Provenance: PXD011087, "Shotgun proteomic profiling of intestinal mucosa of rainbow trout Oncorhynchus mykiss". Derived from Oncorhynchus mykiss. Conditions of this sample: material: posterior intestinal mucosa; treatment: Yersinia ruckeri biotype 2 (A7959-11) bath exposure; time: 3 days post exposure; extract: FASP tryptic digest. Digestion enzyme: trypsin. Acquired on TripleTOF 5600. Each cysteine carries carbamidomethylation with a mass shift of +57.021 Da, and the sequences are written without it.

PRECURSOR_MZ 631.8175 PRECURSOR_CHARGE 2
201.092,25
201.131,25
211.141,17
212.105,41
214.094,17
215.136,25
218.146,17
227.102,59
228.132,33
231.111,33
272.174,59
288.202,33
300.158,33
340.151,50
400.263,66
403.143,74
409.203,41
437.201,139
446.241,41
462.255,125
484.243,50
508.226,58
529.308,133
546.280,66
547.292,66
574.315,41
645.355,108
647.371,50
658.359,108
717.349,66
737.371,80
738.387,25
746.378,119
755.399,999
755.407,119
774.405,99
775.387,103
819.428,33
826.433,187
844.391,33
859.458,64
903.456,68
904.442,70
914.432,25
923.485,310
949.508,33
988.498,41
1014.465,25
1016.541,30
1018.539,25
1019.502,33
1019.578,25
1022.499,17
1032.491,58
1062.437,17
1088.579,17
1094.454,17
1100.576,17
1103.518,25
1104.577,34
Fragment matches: 923.485 y8+; 826.433 y7+; 437.201 b4+; 529.308 y4+; 462.255 y8++; 755.407 y6+; 658.359 y5+; 400.263 y3+; 272.174 y2+; 340.151 b3+; 484.243 internal PEEK; 738.387 y6-NH3+
Candidate: [-17.0265]-QDLPAPEEKPR
ID confidence: probable
Modified residues: cyclisation to pyroglutamate on the N-terminus; Elemental formula: C55H87N15O19; Calculated monoisotopic mass: 1261.6303 Da; Bond coverage: 7 of 10; Order not shown by the fragments: Q1-L3, P10-R11